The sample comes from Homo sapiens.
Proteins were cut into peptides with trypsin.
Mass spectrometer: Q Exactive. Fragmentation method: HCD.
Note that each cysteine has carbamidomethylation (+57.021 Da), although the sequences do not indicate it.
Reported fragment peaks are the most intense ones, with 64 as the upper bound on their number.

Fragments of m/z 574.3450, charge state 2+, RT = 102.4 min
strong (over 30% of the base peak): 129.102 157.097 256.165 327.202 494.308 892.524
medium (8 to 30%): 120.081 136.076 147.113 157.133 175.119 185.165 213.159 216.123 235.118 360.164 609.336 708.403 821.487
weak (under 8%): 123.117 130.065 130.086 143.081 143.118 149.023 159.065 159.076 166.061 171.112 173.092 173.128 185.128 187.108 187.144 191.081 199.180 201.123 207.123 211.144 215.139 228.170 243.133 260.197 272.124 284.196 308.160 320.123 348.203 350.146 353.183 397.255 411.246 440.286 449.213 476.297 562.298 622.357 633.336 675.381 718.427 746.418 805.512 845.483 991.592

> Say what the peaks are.
147.11 is y1, 260.20 is y2, 397.26 is y3, 494.31 is y4, 609.34 is y5, 708.40 is y6, 821.49 is y7, 411.25 is y7++, 892.52 is y8, 991.59 is y9, 157.10 is b1, 256.17 is b2, 327.20 is b3, 440.29 is b4, 130.09 is y1-NH3, 476.30 is y4-H2O, 129.10 is a1, 228.17 is a2, 143.12 is int VA-CO, 157.13 is int AI-CO, 171.11 is int VA, 185.13 is int AI, 185.17 is int IV-CO, 207.12 is int PH-CO, 213.16 is int IV, 235.12 is int PH, 284.20 is int VAI, 348.20 is int PHI, 350.15 is int DPH, 449.21 is int VDPH

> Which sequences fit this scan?
[Carbamyl]-LVAIVDPHIK
How sure: good

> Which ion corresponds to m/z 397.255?
The peak at m/z 397.255 comes from y3, that is, the last 3 residues (HIK), charge 1+.